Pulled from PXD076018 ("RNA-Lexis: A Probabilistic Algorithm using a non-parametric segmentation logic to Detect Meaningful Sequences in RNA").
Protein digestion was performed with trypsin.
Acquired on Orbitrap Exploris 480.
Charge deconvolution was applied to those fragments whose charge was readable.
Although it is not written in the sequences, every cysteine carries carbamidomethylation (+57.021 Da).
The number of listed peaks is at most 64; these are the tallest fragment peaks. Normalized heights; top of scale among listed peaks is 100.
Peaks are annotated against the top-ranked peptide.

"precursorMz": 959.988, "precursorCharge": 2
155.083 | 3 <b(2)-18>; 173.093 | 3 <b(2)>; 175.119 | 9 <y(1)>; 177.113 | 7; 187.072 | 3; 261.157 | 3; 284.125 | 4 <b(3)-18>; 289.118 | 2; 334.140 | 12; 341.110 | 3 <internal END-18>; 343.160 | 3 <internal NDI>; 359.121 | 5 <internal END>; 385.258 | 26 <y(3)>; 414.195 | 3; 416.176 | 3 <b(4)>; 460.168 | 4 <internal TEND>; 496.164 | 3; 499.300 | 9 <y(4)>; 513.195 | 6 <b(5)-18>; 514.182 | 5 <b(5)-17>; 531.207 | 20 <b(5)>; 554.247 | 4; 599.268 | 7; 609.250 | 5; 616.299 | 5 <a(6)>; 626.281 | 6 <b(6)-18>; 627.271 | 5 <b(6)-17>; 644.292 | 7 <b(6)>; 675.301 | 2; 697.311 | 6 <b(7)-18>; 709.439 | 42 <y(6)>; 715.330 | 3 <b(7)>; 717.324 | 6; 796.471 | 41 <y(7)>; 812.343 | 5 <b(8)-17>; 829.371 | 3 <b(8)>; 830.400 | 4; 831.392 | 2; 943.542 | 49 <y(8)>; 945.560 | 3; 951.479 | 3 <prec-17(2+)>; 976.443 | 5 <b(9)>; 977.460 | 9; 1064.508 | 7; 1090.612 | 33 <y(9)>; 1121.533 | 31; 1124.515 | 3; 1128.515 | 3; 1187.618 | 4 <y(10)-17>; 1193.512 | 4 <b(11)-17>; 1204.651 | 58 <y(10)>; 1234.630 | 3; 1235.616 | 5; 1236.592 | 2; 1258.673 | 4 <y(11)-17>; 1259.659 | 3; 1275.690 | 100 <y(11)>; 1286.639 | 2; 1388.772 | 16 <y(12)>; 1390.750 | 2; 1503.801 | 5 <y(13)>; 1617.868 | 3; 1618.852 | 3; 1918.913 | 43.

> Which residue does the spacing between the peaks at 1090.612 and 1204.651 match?
Difference 114.039, in line with asparagine (N) (residue mass 114.043).

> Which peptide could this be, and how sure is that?
ATENDIANFFSPLNPIR
Est. probability: 99%